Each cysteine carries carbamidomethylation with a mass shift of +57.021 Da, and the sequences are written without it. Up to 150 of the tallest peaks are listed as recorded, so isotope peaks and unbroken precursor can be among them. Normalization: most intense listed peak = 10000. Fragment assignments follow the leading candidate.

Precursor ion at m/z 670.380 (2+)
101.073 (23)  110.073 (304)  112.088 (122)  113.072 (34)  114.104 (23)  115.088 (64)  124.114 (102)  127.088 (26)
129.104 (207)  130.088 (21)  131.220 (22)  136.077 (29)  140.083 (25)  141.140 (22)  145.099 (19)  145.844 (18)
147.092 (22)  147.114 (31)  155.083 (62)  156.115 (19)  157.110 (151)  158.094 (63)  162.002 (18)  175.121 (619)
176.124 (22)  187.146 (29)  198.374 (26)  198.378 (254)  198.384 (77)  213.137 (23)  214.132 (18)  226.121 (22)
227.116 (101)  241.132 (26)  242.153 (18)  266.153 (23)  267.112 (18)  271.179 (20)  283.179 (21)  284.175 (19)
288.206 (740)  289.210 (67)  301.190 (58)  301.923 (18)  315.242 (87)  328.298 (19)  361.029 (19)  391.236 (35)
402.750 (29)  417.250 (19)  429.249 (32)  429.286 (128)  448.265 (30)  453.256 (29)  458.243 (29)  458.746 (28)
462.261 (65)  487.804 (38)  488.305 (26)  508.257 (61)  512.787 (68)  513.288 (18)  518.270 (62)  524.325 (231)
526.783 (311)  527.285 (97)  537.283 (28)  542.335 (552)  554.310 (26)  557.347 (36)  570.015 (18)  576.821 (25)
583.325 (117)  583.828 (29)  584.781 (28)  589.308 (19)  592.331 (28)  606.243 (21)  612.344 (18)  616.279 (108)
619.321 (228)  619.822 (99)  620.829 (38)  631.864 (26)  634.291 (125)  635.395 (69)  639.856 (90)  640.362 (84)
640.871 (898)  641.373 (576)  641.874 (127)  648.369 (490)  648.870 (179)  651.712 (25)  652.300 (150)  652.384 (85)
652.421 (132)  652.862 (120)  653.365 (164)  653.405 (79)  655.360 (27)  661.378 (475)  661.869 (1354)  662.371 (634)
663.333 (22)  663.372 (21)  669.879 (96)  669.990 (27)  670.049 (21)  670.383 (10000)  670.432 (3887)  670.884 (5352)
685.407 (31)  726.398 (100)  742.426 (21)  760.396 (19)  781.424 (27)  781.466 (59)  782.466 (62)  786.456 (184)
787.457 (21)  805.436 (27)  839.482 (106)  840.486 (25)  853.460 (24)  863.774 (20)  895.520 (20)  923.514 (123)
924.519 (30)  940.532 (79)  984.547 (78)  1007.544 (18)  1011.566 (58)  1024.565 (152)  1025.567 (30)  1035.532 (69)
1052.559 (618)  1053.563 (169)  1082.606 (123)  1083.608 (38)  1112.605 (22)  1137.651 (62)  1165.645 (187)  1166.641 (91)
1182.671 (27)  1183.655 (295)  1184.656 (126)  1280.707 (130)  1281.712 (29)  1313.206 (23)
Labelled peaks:
110.073 → Imm-H
112.088 → Imm-R-NH3
157.110 → y1-H2O
158.094 → y1-NH3
175.121 → y1
176.124 → y1 M+1
241.132 → b2-NH3
267.112 → int. HE
271.179 → y2-NH3
288.206 → y2
289.210 → y2 M+1
417.250 → y3
453.256 → b9-H2O^2
462.261 → b9^2
518.270 → b10-NH3^2
526.783 → b10^2
527.285 → b10^2 M+1
537.283 → y4-NH3
554.310 → y4
583.325 → b11^2
583.828 → b11^2 M+1
592.331 → y11^2
655.360 → y5
661.378 → p-H2O^2
661.869 → p-NH3^2
662.371 → p-NH3^2 M+1
670.383 → p^2
670.884 → p^2 M+1
685.407 → b7
726.398 → y6
786.456 → b8
787.457 → b8 M+1
839.482 → y7
840.486 → y7 M+1
895.520 → a9
923.514 → b9
924.519 → b9 M+1
940.532 → y8
1011.566 → y9
1024.565 → a10
1025.567 → a10 M+1
1035.532 → b10-NH3
1052.559 → b10
1053.563 → b10 M+1
1082.606 → y10
1083.608 → y10 M+1
1137.651 → a11
1165.645 → b11
1166.641 → b11 M+1
1183.655 → y11
1184.656 → y11 M+1
Best hit: RTAATLATHELR
Probability: 99%
Bond coverage: 11 of 11; Source protein: Leucine-rich repeat-containing protein 47 (LRRC47, Q8N1G4); Protein positions: 370-381; Species: Homo sapiens; Measured neutral mass: 1338.745 Da; Order taken from the database: none

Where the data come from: This sample is of Homo sapiens origin. Recorded for this sample: strain: HEK293; material: cells; fraction: 04. Protein digestion was performed with trypsin. Spectra were acquired by HCD fragmentation.